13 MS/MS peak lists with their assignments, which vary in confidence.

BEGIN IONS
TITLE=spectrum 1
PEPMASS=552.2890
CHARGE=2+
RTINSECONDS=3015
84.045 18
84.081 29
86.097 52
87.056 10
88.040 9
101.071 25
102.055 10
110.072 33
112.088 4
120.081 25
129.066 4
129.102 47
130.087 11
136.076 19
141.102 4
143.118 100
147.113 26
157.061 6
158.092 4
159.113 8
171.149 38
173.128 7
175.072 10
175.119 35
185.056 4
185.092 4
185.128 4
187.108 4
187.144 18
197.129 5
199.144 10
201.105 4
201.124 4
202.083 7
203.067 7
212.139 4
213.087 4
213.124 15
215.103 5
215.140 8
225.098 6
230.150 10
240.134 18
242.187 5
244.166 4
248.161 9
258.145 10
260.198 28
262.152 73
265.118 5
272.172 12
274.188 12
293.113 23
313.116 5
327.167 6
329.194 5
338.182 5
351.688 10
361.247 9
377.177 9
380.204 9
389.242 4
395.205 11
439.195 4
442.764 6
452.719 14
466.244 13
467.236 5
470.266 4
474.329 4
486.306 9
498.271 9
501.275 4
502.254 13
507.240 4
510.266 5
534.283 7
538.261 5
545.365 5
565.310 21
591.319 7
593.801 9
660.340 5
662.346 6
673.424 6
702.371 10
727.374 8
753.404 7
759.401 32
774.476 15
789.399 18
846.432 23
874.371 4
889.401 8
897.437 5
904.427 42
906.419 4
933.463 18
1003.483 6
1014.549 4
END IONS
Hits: {"KELENLDSR": 0.45, "other": 0.55}
Marked peaks:
y1: 175.119
y2: 262.152
y3: 377.177
y7: 846.432
b2: 258.145
y1-NH3: 158.092
b2-H2O: 240.134
a2: 230.150
immonium E-H2O: 84.045
immonium K-NH3: 84.081
immonium L/I: 86.097
immonium N: 87.056
immonium D: 88.040
immonium E: 102.055
immonium R-NH3: 112.088

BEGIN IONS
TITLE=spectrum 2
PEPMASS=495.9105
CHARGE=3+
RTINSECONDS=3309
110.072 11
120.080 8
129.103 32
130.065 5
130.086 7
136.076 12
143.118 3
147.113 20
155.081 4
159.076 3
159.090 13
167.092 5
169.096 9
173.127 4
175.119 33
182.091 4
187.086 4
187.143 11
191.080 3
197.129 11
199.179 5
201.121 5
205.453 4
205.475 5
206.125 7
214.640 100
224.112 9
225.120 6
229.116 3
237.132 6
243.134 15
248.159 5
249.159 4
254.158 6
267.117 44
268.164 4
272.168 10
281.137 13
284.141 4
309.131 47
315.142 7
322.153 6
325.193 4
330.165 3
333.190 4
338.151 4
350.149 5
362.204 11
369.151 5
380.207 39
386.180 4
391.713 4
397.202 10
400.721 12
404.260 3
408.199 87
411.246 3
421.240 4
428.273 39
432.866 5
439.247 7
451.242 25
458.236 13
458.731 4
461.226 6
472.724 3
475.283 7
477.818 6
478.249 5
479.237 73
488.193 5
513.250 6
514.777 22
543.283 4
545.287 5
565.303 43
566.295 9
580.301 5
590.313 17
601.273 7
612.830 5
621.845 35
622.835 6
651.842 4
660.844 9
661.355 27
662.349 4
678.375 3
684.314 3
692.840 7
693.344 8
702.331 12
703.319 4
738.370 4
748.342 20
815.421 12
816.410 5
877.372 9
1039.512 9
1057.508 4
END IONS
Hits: not identified

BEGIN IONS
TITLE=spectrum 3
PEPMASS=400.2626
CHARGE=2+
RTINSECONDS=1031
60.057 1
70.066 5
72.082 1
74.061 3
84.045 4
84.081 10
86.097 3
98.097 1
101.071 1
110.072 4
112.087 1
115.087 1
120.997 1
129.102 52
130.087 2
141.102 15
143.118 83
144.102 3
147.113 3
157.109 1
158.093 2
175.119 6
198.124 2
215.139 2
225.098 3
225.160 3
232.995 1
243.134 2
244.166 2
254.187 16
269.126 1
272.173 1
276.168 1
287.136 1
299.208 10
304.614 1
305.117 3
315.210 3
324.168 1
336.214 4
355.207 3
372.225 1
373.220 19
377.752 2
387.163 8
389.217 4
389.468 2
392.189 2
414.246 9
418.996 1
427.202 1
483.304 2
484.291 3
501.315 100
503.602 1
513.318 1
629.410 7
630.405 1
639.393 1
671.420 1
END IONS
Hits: none found

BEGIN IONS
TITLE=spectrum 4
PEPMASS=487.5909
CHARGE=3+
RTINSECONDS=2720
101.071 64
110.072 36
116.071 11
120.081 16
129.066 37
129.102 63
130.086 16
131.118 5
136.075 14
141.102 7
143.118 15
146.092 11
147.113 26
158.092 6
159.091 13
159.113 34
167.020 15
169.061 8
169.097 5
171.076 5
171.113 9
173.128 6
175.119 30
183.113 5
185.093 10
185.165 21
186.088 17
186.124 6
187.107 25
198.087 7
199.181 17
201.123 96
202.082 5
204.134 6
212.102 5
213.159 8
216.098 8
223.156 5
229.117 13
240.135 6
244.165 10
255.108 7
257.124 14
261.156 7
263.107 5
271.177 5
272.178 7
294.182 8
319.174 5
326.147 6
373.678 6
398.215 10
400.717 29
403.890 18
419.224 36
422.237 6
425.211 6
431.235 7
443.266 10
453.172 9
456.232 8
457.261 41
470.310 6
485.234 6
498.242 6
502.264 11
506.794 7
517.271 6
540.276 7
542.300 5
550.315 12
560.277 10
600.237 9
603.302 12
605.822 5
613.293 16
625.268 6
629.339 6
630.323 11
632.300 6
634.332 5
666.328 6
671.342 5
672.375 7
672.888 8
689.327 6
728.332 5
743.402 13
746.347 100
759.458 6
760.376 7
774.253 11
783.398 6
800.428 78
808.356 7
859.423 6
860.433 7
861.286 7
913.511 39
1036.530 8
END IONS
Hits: unassigned

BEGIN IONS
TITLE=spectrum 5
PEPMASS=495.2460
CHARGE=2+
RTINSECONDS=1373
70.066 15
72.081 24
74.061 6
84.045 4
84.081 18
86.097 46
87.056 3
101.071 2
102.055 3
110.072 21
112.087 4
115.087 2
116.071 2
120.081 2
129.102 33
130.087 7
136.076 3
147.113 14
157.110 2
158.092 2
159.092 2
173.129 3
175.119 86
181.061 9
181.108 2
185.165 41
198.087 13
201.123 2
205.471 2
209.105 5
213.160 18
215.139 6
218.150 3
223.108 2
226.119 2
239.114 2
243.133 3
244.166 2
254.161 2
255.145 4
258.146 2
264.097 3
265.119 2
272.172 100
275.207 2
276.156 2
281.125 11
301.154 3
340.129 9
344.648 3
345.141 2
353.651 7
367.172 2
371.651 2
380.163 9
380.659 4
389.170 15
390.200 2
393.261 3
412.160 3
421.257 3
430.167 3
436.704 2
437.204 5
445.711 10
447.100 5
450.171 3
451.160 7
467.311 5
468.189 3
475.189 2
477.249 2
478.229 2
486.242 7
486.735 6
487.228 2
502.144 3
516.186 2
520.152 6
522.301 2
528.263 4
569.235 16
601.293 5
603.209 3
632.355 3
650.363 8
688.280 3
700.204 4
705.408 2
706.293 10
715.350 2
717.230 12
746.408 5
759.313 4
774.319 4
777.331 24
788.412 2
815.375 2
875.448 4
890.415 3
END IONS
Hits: no peptide assigned

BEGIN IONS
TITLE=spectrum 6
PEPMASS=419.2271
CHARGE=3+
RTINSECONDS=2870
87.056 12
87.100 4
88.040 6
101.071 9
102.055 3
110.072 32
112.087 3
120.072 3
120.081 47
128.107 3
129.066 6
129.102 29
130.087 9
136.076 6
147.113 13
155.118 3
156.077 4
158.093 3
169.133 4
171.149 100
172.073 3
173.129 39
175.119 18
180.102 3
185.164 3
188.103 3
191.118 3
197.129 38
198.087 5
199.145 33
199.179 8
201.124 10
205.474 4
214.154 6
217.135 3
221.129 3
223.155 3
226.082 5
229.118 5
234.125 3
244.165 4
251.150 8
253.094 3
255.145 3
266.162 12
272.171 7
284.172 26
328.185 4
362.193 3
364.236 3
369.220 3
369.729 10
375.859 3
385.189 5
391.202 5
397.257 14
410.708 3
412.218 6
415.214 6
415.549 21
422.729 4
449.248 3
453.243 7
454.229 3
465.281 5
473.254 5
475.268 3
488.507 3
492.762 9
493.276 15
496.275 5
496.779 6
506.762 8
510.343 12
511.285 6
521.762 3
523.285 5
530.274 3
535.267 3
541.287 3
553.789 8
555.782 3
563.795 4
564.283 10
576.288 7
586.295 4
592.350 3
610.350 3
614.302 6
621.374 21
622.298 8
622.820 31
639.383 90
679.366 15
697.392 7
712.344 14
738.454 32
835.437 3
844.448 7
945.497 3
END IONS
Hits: not identified

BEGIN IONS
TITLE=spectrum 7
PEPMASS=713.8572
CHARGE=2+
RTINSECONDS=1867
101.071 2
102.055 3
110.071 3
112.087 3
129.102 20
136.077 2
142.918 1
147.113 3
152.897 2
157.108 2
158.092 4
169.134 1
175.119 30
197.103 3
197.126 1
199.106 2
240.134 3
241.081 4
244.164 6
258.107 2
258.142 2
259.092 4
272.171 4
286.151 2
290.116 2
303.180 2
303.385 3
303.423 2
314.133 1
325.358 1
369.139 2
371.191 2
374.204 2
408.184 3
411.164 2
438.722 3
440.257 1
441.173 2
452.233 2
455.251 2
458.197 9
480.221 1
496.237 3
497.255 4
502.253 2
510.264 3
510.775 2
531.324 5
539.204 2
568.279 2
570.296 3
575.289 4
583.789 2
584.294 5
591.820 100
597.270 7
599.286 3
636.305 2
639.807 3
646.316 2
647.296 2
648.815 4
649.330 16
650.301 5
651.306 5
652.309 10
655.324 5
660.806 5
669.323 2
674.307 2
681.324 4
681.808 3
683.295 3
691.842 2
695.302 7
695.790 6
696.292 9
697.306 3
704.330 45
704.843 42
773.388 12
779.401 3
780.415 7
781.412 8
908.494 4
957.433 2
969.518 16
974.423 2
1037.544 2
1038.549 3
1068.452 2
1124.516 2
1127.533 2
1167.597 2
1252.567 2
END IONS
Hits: {"EDGRPVPSGTQQR": 0.70, "other": 0.30}
Marked peaks:
y1: 175.119
y2: 303.180
y7: 773.388
y9: 969.518
y11++: 591.820
y12++: 649.330
b4: 458.197
b11: 1124.516
b12: 1252.567
y1-H2O: 157.108
y1-NH3: 158.092
y2-NH3: 286.151
b4-NH3: 441.173
b6-H2O: 636.305
a1: 102.055
precursor-H2O++: 704.843
int(PV-CO): 169.134
int(PV): 197.126
immonium Q: 101.071
immonium R-NH3: 112.087

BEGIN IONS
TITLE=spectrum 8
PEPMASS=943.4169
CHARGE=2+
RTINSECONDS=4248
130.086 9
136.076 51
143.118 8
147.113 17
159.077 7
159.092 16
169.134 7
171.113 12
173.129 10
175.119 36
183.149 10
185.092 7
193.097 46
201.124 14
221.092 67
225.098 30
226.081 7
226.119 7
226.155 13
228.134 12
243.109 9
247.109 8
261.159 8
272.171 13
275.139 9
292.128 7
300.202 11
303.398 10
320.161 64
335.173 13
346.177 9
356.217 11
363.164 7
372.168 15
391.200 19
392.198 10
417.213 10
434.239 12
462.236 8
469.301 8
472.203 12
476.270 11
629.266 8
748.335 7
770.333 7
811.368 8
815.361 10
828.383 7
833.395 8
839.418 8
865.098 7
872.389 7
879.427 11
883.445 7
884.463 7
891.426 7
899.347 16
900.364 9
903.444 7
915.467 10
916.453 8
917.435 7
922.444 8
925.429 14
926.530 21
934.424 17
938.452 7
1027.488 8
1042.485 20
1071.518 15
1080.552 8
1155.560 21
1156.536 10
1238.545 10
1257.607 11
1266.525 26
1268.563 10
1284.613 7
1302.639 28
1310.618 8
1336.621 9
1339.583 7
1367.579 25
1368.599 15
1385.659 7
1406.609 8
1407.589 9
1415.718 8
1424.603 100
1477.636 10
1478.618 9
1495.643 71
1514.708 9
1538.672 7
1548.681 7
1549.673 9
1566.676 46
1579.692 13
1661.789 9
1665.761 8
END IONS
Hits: no reliable match

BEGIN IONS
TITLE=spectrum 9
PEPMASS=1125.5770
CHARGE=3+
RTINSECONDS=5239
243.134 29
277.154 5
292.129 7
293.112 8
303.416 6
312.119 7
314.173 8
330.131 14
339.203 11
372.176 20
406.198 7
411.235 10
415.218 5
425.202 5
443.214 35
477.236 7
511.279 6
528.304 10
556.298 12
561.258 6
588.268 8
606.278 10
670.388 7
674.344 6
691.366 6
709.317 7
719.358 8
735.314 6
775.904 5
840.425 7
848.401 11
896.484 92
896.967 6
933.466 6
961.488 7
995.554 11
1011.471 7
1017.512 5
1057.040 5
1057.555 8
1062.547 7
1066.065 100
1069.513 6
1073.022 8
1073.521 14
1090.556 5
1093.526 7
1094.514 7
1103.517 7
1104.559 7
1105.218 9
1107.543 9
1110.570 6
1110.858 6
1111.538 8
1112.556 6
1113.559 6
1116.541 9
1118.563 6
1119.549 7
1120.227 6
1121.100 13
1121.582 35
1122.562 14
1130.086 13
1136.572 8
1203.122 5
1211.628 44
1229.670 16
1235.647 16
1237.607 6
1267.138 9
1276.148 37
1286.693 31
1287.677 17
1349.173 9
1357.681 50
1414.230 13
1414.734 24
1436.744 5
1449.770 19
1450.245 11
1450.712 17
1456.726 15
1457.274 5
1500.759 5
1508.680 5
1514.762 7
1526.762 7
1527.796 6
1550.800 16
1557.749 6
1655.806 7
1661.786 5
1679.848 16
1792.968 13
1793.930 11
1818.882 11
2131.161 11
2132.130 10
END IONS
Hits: none found

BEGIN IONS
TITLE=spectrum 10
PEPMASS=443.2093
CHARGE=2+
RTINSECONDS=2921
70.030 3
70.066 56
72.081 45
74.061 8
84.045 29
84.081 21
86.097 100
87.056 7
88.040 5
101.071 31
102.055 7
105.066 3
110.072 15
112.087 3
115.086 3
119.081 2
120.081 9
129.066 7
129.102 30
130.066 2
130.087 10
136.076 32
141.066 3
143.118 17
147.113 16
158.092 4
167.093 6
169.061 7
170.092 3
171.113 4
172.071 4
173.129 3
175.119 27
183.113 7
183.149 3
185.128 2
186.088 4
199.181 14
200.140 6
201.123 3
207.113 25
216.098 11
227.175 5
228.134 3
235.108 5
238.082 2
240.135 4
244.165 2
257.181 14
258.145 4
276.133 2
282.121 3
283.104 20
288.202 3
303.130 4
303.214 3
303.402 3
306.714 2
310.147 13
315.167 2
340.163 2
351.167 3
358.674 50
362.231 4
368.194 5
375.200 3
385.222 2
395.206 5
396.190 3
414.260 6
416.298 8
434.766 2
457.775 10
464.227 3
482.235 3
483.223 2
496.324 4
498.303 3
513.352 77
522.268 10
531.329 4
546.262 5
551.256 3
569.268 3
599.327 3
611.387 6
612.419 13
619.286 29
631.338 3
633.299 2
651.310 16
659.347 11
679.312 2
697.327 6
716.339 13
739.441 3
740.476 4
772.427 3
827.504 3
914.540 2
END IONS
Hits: {"AYEFAER": 0.45, "other": 0.55}
Marked peaks:
y1: 175.119
y3: 375.200
y4: 522.268
y5: 651.310
b2: 235.108
y1-NH3: 158.092
y5-H2O: 633.299
a2: 207.113
immonium E-H2O: 84.045
immonium E: 102.055
immonium R-NH3: 112.087
immonium F: 120.081
immonium Y: 136.076

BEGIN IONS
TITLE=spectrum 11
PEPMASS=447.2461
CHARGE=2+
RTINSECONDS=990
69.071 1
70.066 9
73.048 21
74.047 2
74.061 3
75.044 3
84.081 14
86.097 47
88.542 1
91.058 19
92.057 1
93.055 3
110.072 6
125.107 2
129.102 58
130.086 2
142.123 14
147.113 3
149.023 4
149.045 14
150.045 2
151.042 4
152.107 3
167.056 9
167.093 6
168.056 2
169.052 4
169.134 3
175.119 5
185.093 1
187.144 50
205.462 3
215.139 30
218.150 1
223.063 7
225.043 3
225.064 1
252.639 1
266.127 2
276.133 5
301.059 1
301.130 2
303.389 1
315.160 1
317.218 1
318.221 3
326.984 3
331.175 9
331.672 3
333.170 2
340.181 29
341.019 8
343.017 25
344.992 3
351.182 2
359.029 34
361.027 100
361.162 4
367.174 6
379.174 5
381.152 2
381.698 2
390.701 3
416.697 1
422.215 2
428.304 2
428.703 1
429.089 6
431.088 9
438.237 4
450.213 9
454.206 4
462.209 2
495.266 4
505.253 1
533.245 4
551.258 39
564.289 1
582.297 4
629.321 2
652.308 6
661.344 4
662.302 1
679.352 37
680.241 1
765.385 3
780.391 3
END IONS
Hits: none found

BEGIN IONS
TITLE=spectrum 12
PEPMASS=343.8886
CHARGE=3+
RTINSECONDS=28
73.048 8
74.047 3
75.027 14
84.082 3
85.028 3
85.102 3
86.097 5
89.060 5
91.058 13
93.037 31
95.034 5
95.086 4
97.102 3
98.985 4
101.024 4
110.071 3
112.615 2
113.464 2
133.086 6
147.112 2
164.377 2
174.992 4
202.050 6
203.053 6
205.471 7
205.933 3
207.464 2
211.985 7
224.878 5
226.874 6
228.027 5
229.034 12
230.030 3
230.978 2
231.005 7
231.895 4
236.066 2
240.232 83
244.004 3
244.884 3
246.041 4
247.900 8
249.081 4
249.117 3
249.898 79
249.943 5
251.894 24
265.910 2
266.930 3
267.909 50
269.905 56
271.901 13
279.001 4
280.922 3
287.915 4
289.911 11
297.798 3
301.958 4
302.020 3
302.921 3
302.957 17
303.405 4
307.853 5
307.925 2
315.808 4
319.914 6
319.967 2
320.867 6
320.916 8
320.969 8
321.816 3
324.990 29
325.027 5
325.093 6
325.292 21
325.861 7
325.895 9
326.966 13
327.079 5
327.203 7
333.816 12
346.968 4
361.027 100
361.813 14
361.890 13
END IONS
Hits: no confident match

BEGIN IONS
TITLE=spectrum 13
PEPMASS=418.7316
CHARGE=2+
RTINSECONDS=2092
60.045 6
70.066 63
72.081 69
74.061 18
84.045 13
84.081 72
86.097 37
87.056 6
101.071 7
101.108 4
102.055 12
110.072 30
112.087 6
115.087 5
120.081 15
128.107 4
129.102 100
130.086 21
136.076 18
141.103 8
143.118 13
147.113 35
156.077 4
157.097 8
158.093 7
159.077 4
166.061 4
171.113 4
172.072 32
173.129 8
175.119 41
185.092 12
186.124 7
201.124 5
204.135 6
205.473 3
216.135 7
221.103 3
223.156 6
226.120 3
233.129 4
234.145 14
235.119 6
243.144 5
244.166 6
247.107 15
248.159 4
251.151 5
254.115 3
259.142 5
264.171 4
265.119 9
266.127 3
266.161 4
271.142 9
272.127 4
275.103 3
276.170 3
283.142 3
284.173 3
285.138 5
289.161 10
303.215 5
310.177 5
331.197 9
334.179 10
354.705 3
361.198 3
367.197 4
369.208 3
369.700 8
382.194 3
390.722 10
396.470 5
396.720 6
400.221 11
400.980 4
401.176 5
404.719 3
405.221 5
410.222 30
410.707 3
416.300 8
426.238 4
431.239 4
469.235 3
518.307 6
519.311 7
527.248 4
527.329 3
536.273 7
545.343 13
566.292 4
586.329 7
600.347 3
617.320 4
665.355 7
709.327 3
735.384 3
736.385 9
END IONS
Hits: no confident match

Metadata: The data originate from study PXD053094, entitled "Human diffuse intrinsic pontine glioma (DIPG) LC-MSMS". Species: Homo sapiens. The sample: material: anti-Flag immunoprecipitate from whole-cell lysate; extract: Flag affinity pull-down, SDS-PAGE gel bands. Peptides were generated by digestion with trypsin. Acquisition: HCD on Q Exactive HF.